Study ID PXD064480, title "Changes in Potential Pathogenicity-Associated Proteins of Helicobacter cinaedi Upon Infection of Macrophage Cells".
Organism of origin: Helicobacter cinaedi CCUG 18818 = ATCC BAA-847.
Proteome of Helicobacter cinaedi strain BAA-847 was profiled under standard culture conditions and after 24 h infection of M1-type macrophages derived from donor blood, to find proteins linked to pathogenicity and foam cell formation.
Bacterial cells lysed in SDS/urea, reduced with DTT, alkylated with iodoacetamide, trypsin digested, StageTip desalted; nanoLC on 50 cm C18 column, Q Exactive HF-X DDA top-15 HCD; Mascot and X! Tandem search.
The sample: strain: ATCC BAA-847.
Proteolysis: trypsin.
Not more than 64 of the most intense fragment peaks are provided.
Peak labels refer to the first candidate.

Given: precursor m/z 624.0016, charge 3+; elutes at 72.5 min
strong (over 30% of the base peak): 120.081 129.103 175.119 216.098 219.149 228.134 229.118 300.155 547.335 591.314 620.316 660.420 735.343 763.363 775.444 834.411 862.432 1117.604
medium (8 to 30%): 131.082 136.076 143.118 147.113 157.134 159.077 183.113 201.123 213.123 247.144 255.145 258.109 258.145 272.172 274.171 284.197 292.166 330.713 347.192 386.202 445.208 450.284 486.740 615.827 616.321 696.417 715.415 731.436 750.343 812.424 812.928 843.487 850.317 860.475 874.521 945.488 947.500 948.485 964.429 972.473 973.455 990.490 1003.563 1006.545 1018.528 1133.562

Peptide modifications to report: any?
None.

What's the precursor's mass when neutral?
The m/z less the proton mass (1.00728), all multiplied by 3, is 1868.983 Da.

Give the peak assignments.
120.081 imm F
219.149 a2
547.335 y4
660.420 y5
775.444 y6
175.119 y1
1117.604 y9
274.171 y4^2
812.928 y13^2 13C
136.076 imm Y
247.144 b2
812.424 y13^2
450.284 y3
874.521 y7
1003.563 y8
445.208 b4-17
330.713 y5^2

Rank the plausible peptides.
FVSQYKNEVDLPFKR - very high
Probable second peptide in the scan: SAVQVGDPFAEK, 2+, precursor 624.32. Ions: y1 147.113, b2 159.077, b3 258.145, y3 347.192, b4 386.202, y5 591.314, y7 763.363, y8 862.432, b10 972.473, y9 990.490